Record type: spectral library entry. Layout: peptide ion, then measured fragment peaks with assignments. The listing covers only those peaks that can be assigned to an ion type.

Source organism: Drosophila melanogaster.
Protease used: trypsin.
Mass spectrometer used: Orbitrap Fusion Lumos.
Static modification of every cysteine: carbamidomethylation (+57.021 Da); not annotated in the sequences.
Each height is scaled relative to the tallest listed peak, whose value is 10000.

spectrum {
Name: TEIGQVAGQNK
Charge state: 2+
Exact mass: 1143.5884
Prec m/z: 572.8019
914.502 (7690) <y9>, 897.481 (406) <y9-NH3>, 801.419 (10000) <y8>, 784.397 (1254) <y8-NH3>, 744.406 (899) <y7>, 727.373 (609) <y7-NH3>
616.339 (3000) <y6>, 563.792 (377) <p-H2O(2+)>, 529.265 (335) <b5>, 517.272 (3826) <y5>, 511.247 (298) <b5-H2O>, 500.247 (252) <y5-NH3>
457.755 (572) <y9(2+)>, 446.237 (1935) <y4>, 401.209 (315) <b4>, 389.210 (213) <y3>, 344.183 (459) <b3>, 299.171 (701) <internal IGQ>
285.154 (190) <internal GQV>, 261.154 (588) <y2>, 231.097 (6265) <b2>, 213.085 (184) <b2-H2O>, 203.102 (3215) <a2>, 186.087 (172) <internal GQ>
171.113 (130) <internal IG>, 147.111 (134) <y1>, 129.101 (367) <y1-H2O>
}
ID confidence: firm, 99%